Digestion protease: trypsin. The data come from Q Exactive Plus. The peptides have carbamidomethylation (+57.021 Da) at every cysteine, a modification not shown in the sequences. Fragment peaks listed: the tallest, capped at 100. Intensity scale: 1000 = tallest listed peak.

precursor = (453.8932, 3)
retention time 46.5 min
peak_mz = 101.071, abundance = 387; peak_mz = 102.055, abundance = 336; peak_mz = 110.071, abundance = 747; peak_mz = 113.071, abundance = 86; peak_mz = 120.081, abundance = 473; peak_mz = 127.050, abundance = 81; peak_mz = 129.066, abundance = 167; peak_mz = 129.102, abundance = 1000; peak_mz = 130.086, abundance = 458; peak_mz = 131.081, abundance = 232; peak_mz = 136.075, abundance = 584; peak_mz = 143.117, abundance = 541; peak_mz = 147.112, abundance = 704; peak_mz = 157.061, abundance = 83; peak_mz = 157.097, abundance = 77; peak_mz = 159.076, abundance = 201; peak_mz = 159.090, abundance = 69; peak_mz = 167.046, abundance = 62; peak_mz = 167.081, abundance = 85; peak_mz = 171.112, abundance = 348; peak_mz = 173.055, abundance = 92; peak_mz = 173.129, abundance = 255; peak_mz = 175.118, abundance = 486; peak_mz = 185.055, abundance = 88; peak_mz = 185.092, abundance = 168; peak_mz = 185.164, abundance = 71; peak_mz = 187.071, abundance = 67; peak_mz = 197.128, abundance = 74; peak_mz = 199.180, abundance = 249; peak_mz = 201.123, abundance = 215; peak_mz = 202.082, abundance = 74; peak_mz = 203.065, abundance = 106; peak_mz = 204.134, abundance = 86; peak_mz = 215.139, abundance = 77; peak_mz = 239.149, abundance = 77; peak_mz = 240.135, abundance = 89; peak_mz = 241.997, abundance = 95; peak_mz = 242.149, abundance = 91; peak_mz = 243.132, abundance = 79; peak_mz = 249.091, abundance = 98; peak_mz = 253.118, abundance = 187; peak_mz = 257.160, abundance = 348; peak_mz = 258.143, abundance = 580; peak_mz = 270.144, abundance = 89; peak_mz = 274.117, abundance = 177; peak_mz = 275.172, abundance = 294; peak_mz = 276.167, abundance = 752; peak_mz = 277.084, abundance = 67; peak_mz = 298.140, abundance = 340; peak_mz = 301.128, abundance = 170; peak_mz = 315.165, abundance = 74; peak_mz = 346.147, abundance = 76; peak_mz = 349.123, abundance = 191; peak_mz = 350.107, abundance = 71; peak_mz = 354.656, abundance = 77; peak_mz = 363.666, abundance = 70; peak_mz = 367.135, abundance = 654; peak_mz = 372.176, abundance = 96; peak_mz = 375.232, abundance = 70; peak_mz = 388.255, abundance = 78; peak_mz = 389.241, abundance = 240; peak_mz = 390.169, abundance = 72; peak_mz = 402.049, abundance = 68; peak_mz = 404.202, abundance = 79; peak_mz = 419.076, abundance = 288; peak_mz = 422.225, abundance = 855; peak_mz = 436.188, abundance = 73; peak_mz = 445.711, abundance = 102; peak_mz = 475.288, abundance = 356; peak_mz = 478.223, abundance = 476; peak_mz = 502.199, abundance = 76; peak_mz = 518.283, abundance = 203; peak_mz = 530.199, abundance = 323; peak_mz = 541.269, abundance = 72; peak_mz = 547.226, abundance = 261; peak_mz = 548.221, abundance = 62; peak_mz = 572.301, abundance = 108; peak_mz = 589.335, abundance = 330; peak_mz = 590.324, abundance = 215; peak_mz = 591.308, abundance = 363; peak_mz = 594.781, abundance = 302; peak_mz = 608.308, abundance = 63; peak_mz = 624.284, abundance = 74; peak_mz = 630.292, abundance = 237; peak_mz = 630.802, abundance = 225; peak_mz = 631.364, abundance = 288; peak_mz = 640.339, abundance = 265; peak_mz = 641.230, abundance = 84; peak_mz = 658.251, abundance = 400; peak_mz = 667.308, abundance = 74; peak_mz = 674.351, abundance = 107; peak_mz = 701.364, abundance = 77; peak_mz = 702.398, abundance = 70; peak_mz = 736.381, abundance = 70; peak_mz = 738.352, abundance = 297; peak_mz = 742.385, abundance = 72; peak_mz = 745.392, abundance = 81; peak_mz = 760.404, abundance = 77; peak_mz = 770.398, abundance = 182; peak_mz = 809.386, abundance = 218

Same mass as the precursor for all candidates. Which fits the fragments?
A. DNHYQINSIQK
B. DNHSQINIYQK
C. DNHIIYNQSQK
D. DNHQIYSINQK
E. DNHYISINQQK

DNHYQINSIQK, option A. Ion types: b and y; matched: 8 for A, 4 for B, 3 for C, 4 for D and 4 for E.

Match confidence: 99%
Assignments:
m/z 147.112: y(1)
m/z 275.172: y(2)
m/z 388.255: y(3)
m/z 475.288: y(4)
m/z 589.335: y(5)
m/z 367.135: b(3)
m/z 530.199: b(4)
m/z 658.251: b(5)
m/z 129.102: y(1)-18
m/z 130.086: y(1)-17
m/z 257.160: y(2)-18
m/z 258.143: y(2)-17
m/z 572.301: y(5)-17
m/z 349.123: b(3)-18
m/z 350.107: b(3)-17
m/z 641.230: b(5)-17
m/z 202.082: a(2)
m/z 315.165: internal-INS
m/z 101.071: imm. Q
m/z 110.071: imm. H
m/z 136.075: imm. Y